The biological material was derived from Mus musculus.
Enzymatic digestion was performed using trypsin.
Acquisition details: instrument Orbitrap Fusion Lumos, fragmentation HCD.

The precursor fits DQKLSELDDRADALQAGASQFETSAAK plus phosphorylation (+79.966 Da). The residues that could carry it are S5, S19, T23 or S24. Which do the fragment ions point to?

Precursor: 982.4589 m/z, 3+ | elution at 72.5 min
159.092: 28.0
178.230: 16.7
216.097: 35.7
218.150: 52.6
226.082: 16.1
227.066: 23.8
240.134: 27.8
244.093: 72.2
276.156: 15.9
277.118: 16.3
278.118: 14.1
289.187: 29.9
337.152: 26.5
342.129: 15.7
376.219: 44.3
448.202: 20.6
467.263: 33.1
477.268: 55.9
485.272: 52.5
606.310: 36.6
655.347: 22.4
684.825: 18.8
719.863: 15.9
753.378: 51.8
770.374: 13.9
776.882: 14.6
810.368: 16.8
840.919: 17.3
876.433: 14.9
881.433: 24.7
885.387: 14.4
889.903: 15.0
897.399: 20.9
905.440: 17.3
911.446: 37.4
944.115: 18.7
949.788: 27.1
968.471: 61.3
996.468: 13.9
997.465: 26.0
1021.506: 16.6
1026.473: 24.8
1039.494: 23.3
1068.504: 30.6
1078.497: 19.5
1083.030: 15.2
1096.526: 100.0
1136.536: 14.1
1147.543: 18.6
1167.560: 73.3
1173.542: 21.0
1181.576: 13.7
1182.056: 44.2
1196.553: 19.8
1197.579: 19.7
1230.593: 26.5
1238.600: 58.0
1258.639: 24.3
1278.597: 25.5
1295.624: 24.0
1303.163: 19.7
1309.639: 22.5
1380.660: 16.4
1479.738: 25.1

S5 fits y9 at 968.471, y11 at 1096.526 and y12 at 1167.560; the alternative, S19, fails to. The signal assigned to y9 at 968.471, y11 at 1096.526 and y12 at 1167.560 is compatible with S5 and not with T23. ion(s): y9 at 968.471, y11 at 1096.526 and y12 at 1167.560 | fits: S5 | does not fit: S24. Assigned site S5: DQKLS(ph)ELDDRADALQAGASQFETSAAK.

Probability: 0.99
Interpreted peaks: 1096.526 y11; 1167.560 y12; 244.093 b2; 968.471 y9; 1238.600 y24-H3PO4++; 477.268 y5; 218.150 y2; 485.272 b4; 753.378 y7; 376.219 y4; 1182.056 y23-H3PO4++; 606.310 y6; 216.097 a2; 467.263 b4-H2O; 289.187 y3; 949.788 parent-H3PO4+++; 1278.597 y13-NH3; 1479.738 y15; 881.433 y8; 1295.624 y13; 227.066 b2-NH3; 684.825 b12-H3PO4++; 944.115 y26+++; 1147.543 y22++; 840.919 b15-H3PO4++; 1021.506 y10-H2O; 277.118 internal FE; 226.082 b2-H2O; 1083.030 y21++; 889.903 b15++; 876.433 b16-H3PO4++; 776.882 b14-H3PO4++